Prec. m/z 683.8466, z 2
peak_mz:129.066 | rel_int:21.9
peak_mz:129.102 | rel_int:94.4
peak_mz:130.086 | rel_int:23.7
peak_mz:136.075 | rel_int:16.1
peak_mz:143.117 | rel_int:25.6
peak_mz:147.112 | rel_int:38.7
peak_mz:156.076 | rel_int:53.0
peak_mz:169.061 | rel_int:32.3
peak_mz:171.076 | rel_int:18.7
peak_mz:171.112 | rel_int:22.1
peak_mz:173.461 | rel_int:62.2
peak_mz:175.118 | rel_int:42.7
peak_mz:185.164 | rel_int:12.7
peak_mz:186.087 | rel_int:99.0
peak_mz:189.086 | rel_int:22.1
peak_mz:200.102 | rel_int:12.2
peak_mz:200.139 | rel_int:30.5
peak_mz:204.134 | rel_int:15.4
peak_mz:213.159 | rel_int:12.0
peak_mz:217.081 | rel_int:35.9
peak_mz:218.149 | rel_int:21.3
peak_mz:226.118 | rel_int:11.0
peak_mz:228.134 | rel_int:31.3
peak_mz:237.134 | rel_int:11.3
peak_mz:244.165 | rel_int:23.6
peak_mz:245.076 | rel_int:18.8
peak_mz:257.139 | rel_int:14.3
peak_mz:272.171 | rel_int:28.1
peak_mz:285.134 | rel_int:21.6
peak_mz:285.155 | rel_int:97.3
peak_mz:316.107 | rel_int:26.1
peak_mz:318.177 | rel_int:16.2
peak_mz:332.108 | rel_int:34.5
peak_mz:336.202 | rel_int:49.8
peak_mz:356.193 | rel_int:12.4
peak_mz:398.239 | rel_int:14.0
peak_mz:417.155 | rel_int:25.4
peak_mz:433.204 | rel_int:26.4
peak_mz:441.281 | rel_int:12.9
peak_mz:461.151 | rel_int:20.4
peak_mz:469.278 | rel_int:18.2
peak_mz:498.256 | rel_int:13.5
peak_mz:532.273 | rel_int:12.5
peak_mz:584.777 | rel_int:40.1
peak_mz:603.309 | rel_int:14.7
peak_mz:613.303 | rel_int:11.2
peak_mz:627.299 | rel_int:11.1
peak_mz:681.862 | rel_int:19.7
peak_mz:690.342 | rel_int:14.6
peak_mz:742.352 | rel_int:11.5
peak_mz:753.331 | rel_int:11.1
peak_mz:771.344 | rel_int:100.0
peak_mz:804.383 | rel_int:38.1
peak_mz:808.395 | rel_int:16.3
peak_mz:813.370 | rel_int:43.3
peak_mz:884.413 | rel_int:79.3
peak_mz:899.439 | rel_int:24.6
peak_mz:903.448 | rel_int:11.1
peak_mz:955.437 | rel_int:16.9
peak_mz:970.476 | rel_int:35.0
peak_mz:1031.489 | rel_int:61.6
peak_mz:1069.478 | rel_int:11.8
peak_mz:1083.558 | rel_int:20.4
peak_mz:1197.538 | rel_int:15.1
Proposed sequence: VVHFAAESHVDR - 99%
Modifications: none; Chemical formula: C60H91N19O18; Theoretical neutral mass: 1365.6789 Da; Bond coverage: 6 of 11; Precursor neutral mass: 1365.679 Da; Residues the ladder does not order: S8-D11
Fragment matches:
175.118  y1
336.202  b3
584.777  y10++
613.303  y5
742.352  y6
884.413  y8
1031.489  y9

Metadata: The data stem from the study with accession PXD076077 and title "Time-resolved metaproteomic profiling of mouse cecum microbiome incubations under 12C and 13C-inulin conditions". Digested with trypsin. MS2 spectra: HCD, acquired on Orbitrap Fusion.